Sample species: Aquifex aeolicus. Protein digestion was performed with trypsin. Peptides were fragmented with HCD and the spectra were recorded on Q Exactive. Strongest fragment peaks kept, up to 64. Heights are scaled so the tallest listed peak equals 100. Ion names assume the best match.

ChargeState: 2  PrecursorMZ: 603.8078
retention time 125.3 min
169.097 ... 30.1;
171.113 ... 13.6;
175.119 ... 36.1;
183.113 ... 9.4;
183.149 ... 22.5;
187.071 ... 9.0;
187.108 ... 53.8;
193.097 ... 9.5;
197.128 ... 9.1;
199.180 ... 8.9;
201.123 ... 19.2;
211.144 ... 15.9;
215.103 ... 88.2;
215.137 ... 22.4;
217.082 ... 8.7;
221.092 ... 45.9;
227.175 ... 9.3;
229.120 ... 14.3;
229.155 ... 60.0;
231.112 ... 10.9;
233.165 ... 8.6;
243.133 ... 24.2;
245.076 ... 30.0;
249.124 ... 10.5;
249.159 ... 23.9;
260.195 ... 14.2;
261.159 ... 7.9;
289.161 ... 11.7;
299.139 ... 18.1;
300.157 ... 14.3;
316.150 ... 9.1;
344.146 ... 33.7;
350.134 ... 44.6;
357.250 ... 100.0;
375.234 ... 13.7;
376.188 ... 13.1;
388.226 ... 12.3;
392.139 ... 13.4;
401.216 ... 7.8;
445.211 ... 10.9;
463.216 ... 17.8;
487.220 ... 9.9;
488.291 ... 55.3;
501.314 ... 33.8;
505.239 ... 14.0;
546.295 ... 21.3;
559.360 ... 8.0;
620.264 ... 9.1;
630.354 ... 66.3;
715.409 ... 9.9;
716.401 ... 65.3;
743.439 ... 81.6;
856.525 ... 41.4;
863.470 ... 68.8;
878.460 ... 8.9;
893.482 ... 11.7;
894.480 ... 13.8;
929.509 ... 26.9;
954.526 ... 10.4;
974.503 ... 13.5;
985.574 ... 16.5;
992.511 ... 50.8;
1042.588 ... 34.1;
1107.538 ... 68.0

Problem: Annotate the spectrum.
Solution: a2 at 187.108 | b2 at 215.103 | y2 at 260.195 | a3 at 316.150 | b3 at 344.146 | y3 at 357.250 | int. FLD at 376.188 | y4 at 488.291 | y6 at 716.401 | y7 at 863.470 | y8-H2O at 974.503 | y8 at 992.511 | y9 at 1107.538

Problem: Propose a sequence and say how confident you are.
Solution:
1. VDEFLDMPLK - almost certain, 99%